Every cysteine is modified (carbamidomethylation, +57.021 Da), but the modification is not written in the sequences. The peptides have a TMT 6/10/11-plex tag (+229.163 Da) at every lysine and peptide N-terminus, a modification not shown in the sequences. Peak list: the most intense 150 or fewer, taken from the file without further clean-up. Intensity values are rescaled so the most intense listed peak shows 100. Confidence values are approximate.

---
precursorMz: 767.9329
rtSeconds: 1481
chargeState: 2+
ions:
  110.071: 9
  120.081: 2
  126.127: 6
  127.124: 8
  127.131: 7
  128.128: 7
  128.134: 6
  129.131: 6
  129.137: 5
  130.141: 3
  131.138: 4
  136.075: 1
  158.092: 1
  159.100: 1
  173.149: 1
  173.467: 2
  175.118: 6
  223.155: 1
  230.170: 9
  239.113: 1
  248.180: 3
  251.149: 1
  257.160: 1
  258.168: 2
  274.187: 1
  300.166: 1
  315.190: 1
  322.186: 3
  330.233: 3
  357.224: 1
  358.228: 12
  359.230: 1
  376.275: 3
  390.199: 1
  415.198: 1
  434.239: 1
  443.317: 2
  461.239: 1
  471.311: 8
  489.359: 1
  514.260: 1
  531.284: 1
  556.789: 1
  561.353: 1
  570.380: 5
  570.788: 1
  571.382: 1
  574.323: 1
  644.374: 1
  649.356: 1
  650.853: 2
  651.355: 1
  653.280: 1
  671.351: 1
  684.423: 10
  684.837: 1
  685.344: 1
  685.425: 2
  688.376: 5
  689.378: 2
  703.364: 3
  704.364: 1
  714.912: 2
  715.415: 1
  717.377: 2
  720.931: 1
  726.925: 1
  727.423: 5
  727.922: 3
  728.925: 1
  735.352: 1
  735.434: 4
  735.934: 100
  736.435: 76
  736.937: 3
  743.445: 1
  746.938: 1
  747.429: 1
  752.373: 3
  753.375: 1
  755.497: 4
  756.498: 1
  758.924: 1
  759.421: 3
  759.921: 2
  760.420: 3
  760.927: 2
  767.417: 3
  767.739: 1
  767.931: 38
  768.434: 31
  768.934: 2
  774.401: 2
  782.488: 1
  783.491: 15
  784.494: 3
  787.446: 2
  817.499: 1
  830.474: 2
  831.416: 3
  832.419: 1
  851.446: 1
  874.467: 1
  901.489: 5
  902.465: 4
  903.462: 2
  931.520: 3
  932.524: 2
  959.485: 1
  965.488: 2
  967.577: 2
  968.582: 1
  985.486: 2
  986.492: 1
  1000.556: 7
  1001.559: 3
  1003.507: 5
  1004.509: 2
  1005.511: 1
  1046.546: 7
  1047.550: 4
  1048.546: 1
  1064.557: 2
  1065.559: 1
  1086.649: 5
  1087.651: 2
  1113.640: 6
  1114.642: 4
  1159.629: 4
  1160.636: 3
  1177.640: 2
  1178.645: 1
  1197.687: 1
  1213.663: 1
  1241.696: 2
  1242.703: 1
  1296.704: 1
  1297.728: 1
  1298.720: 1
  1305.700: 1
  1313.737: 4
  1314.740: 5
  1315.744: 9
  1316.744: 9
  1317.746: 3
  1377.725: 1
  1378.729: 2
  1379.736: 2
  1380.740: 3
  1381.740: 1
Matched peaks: 175.118 y_1 +R, 274.187 y_2 +V, 752.373 y_6, 851.446 y_7 +V, 965.488 y_8 +N, 1064.557 y_9 +V, 1177.640 y_10 +I, 358.228 b_1 +Q, 471.311 b_2 +I, 570.380 b_3 +V, 684.423 b_4 +N, 783.491 b_5 +V, 967.577 b_7 +PS, 158.092 y_1-17, 257.160 y_2-17, 357.224 y_3-64, 688.376 y_6-64, 735.352 y_6-17, 787.446 y_7-64, 901.489 y_8-64, 1000.556 y_9-64, 1046.546 y_9-18, 1113.640 y_10-64, 1159.629 y_10-18, 1197.687 b_9-64, 330.233 a_1, 443.317 a_2, 755.497 a_5, 735.934 parent-64(2+), 758.924 parent-18(2+), 759.421 parent-17(2+), 767.931 parent(2+), 120.081 immonium F, 230.170 tag ion, 126.127 tag reporter, 127.124 tag reporter, 127.131 tag reporter, 128.128 tag reporter, 128.134 tag reporter, 129.131 tag reporter, 129.137 tag reporter, 130.141 tag reporter, 131.138 tag reporter, 359.230 b_1 M+1, 571.382 b_3 M+1, 685.425 b_4 M+1, 689.378 y_6-64 M+1, 736.435 parent-64(2+) M+1, 736.937 parent-64(2+) M+2, 753.375 y_6 M+1, 756.498 a_5 M+1, 759.921 parent-17(2+) M+1, 768.434 parent(2+) M+1, 768.934 parent(2+) M+2, 784.494 b_5 M+1, 968.582 b_7 M+1, 1001.559 y_9-64 M+1, 1047.550 y_9-18 M+1, 1048.546 y_9-18 M+2, 1065.559 y_9 M+1, 1114.642 y_10-64 M+1, 1160.636 y_10-18 M+1, 1178.645 y_10 M+1
Rank 1: QIVNVPSFM(+15.99)VR (firm)
PTMs: oxidation on M9 | Chemical formula: C66[13C]4H116N17[15N]O18S | Calculated monoisotopic mass: 1533.8540 Da | Precursor mass error: -1.8 ppm | Explained intensity: 73% | Cleavages seen: 8 of 10 | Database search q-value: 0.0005 | Protein: 40S ribosomal protein s9-like protein (CTHT_0011770, G0S0Z4)

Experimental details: Taxon: Thermochaetoides thermophila. Recorded for this sample: strain: CGMCC 3.17990; material: mycelium; medium: CCM medium; time: 3 days growth; temperature: 30, 50 and 55 °C mixed in one TMT set; fraction: 18. enzyme=trypsin. Tandem mass spectra were obtained on Q Exactive Plus by means of HCD fragmentation.